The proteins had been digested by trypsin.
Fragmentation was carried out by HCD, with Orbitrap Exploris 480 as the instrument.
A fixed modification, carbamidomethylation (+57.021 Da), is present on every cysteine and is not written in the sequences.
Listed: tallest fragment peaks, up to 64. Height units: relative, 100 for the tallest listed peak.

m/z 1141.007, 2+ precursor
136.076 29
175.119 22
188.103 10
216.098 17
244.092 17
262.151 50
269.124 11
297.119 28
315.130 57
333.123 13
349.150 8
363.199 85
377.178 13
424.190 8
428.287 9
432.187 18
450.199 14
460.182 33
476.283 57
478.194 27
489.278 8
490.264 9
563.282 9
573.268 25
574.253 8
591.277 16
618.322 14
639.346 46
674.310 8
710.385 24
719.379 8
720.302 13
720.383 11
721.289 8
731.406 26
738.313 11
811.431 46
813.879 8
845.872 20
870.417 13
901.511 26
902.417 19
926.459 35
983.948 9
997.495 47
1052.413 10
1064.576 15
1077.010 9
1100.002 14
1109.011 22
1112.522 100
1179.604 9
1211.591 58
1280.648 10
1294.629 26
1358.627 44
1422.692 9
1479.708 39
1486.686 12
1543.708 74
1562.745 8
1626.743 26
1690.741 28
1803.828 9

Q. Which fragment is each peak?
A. 175.12 = y1 +R | 262.15 = y2 +S | 363.20 = y3 +T | 476.28 = y4 +I | 639.35 = y5 +Y | 710.39 = y6 +A | 811.43 = y7 +T | 926.46 = y8 +D | 997.50 = y9 +A | 1112.52 = y10 +D | 1211.59 = y11 +V | 1358.63 = y12 +M[+15.9949] | 1486.69 = y13 +Q | 1543.71 = y14 +G | 1690.74 = y15 +M[+15.9949] | 845.87 = y15 2+ | 1803.83 = y16 +L | 902.42 = y16 2+ | 983.95 = y17 2+ +Y | 244.09 = b2 +EN | 315.13 = b3 +A | 478.19 = b4 +Y | 591.28 = b5 +L | 738.31 = b6 +M[+15.9949] | 1294.63 = y12-CH4SO | 1422.69 = y13-CH4SO | 1479.71 = y14-CH4SO | 1626.74 = y15-CH4SO | 813.88 = y15-CH4SO 2+ | 870.42 = y16-CH4SO 2+ | 297.12 = b3-H2O | 460.18 = b4-H2O | 573.27 = b5-H2O | 574.25 = b5-NH3 | 674.31 = b6-CH4SO | 720.30 = b6-H2O | 721.29 = b6-NH3 | 1052.41 = b9-H2O | 216.10 = a2 | 450.20 = a4 | 563.28 = a5 | 1109.01 = p-CH4SO 2+ | 333.12 = int. M[+15.9949]GQ | 349.15 = int. NAY | 424.19 = int. YLM[+15.9949] | 136.08 = Y immonium

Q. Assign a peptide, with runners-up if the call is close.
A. ENAYLM[+15.9949]GQM[+15.9949]VDADTAYITSR 99%

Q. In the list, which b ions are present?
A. b2, b3, b4, b5 and b6.

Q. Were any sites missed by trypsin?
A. None were missed.

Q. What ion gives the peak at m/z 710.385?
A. mz=710.385; ion=y6; description=the last 6 residues (AYITSR), charge 1+